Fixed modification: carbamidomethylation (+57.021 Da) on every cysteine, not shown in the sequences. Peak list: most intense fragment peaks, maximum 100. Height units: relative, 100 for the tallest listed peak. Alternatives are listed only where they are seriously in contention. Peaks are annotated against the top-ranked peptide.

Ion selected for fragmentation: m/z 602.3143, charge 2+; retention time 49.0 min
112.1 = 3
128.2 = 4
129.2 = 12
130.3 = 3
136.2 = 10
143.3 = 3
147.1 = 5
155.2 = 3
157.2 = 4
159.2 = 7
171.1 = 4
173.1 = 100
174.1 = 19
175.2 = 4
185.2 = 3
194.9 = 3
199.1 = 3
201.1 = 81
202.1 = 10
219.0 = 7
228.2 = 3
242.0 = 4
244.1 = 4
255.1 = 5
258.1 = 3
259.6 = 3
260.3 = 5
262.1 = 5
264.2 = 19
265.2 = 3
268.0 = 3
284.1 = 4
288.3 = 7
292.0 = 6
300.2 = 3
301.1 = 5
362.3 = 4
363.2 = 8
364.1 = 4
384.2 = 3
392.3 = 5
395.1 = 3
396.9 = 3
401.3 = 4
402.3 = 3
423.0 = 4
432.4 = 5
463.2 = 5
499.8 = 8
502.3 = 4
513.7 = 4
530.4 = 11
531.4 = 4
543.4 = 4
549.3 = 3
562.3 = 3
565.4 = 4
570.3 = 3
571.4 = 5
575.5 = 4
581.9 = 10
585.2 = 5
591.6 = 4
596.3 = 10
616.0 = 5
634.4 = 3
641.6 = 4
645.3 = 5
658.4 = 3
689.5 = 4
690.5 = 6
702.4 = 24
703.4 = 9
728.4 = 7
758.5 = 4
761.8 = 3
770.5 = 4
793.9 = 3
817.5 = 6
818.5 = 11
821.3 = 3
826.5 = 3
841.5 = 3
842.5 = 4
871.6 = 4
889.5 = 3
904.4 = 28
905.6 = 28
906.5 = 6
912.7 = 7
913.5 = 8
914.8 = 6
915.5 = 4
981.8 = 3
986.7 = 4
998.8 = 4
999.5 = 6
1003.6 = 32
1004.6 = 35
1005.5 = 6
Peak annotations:
y2	288.3
y3	401.3
y4	530.4
y6	702.4
y7	817.5
y8	904.4
y9	1003.6
b2	201.1
b3	300.2
y1-H2O	157.2
a2	173.1
y4 isotope	531.4
y6 isotope	703.4
Plausible peptides: {"TVVSDGDELLR": "almost certain, 99%"}
PTMs: none; Calculated monoisotopic mass: 1202.6143 Da; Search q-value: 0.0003; Precursor neutral mass: 1202.614 Da; Order not fixed by the main ion series: T1-V2, G6-D7, L10-R11

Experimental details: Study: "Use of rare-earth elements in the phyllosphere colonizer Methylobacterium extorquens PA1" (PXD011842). The sample under study is from Methylorubrum extorquens PA1. Experimental condition: strain: PA1; material: bacterial cells. enzyme=trypsin. Recorded with HCD fragmentation (instrument: Orbitrap Fusion). Fragments were measured at unit resolution, so match them within 0.5 m/z.